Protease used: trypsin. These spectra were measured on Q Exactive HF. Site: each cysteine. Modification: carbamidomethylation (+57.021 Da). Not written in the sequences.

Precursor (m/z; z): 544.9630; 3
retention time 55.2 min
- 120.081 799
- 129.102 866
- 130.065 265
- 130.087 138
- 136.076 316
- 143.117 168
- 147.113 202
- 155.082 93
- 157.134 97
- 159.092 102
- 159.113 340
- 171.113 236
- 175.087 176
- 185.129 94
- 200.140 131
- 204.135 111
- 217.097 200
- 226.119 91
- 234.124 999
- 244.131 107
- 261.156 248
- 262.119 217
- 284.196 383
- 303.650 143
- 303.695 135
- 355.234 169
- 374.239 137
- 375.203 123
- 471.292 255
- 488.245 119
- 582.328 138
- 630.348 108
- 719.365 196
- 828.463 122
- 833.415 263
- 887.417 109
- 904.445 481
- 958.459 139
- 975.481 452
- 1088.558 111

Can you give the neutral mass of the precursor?
The calculation (m/z − 1.00728) × 3 returns 1631.867 Da.

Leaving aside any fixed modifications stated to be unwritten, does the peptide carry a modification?
No modification to report.

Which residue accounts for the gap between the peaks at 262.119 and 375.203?
The gap is 113.084, which matches leucine or isoleucine (L/I), residue mass 113.084.

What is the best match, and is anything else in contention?
NFIGLLAANSNENKK
Est. probability: 98%

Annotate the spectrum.
147.11 y1
719.37 y6
833.42 y7
904.45 y8
975.48 y9
488.25 y9++
1088.56 y10
262.12 b2
375.20 b3
129.10 y1-H2O
130.09 y1-NH3
887.42 y8-NH3
958.46 y9-NH3
234.12 a2
143.12 internal IG-CO
157.13 internal LA-CO
171.11 internal IG
185.13 internal LA
284.20 internal IGL
355.23 internal GLLA
120.08 Imm-F

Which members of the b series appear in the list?
b2 and b3.

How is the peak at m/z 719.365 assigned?
Identity of m/z 719.365: y6 - the last 6 residues (SNENKK), charge 1+.

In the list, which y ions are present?
y1, y6, y7, y8, y9 and y10.